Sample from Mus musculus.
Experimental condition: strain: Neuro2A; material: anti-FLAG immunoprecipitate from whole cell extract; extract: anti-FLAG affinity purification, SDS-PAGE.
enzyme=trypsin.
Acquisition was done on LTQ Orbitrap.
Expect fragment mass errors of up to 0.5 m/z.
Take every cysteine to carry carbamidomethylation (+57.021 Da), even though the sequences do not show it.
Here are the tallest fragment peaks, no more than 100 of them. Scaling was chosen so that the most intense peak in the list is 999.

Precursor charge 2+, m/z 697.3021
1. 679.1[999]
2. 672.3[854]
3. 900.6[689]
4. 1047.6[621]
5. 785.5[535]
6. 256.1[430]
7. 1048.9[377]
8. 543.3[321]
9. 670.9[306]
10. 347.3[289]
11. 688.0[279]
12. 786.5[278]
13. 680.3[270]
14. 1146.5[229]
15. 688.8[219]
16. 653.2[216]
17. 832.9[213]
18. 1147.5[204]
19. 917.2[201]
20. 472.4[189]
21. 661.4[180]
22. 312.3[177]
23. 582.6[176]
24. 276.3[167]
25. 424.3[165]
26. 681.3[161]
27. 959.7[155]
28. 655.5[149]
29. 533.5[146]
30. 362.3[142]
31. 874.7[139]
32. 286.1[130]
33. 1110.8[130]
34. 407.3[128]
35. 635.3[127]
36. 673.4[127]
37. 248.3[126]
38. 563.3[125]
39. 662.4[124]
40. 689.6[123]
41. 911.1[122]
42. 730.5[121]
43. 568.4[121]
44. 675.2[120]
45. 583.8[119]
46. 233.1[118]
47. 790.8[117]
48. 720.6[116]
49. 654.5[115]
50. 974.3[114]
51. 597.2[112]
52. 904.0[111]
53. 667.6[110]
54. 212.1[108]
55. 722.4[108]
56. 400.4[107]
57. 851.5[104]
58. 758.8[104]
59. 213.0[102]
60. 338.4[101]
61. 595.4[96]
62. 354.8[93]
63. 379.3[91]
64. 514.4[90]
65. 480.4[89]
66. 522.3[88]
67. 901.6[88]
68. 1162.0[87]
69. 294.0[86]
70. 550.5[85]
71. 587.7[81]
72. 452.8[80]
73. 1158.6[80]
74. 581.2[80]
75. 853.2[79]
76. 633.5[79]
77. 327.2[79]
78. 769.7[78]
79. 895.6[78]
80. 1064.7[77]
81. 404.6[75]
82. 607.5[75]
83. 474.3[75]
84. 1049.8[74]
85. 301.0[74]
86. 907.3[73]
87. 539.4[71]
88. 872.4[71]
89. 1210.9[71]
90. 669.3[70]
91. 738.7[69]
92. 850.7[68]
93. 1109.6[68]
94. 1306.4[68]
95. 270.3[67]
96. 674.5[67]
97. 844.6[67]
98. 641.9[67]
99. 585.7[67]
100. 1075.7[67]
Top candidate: SCVFDIEACHR 0.99
Modifications: only the fixed ones; Chemical formula: C57H88N18O19S2; Calculated mass: 1392.5915 Da; Explained intensity: 31%; Protein's organism: Mus musculus; Order not shown by the fragments: S1-C2, H10-R11
Matched peaks:
312.3,y2+
472.4,y3+
543.3,y4+
672.3,y5+
785.5,y6+
900.6,y7+
1047.6,y8+
1146.5,y9+
248.3,b2+
347.3,b3+
722.4,b6+
851.5,b7+
673.4,y5+ isotope
786.5,y6+ isotope
901.6,y7+ isotope
1147.5,y9+ isotope